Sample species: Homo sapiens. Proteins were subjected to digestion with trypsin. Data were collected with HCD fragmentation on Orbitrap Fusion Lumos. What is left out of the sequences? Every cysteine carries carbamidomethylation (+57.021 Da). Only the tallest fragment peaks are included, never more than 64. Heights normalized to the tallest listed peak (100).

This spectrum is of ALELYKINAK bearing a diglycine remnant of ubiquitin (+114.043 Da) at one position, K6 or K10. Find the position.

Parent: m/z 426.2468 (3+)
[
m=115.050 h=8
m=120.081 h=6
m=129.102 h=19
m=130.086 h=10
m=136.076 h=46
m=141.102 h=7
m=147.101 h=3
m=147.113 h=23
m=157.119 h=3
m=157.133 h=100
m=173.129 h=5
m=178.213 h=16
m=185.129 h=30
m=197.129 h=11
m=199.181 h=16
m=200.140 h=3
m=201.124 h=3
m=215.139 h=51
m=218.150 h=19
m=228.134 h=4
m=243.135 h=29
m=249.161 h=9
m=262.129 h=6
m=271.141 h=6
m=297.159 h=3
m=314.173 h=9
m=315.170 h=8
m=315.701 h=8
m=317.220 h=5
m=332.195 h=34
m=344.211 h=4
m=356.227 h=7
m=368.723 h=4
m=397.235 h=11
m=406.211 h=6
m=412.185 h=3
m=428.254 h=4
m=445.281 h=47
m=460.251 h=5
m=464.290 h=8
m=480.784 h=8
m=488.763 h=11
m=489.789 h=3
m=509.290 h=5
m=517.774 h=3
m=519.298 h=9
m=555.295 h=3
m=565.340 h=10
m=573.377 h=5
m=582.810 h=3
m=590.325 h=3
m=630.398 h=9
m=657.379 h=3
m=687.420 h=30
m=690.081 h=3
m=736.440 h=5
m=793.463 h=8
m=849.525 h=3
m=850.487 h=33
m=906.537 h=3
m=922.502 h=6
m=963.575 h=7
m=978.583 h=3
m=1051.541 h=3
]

The modification is assigned to K6: ALELYK(gg)INAK. A modification at K6 accounts for y(1) at 147.113, y(2) at 218.150 and y(4) at 445.281, whereas one at K10 does not.

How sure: 99%
Peaks accounted for:
147.113: y(1)
218.150: y(2)
332.195: y(3)
445.281: y(4)
687.420: y(5)
344.211: y(5)++
850.487: y(6)
963.575: y(7)
185.129: b(2)
314.173: b(3)
590.325: b(5)
129.102: y(1)-H2O
130.086: y(1)-NH3
200.140: y(2)-H2O
201.124: y(2)-NH3
315.170: y(3)-NH3
428.254: y(4)-NH3
157.133: a(2)
215.139: internal LE-CO
228.134: internal IN
243.135: internal LE
406.211: internal YK(gg)
519.298: internal LYK(gg)
136.076: immonium Y